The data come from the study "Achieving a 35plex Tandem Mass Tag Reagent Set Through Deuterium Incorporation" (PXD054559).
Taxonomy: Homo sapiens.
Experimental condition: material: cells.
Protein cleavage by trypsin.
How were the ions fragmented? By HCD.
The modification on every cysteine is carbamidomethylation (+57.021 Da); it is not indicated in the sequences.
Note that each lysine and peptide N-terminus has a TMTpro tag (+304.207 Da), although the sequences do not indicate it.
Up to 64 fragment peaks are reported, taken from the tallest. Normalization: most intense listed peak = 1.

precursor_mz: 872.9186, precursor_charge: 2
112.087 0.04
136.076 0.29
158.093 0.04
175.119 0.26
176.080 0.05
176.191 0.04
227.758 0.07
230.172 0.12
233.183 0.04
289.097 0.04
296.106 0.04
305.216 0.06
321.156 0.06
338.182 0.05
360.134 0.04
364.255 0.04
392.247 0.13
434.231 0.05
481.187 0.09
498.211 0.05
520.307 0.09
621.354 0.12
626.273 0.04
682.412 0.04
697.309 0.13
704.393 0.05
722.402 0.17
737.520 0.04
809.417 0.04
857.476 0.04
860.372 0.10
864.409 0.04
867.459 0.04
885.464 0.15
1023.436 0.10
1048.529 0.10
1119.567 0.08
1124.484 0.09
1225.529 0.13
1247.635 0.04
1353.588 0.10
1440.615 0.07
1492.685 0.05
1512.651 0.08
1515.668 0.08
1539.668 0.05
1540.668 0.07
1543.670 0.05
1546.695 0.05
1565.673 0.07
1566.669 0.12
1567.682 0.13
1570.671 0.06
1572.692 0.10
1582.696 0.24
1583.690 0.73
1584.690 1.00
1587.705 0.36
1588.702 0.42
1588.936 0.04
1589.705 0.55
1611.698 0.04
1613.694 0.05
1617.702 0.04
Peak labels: 136.076 -> imm(Y), 175.119 -> y1, 722.402 -> b4, 885.464 -> b5, 392.247 -> b1, 1225.529 -> y9, 697.309 -> y5, 621.354 -> b3, 1023.436 -> y7, 860.372 -> y6, 1048.529 -> b6, 1353.588 -> y10, 1124.484 -> y8, 481.187 -> y3-NH3, 520.307 -> b2, 1119.567 -> b7, 321.156 -> y2-NH3, 305.216 -> cleaved tag, 704.393 -> b4-H2O, 338.182 -> y2, 498.211 -> y3, 626.273 -> y4, 364.255 -> a1, 158.093 -> y1-NH3, 360.134 -> int AQC, 864.409 -> parent-NH3++, 112.087 -> imm(R-NH3), 867.459 -> b5-H2O
Best hit: SQTTYYAQCYR (prob. 99%)
Mods: only the fixed ones | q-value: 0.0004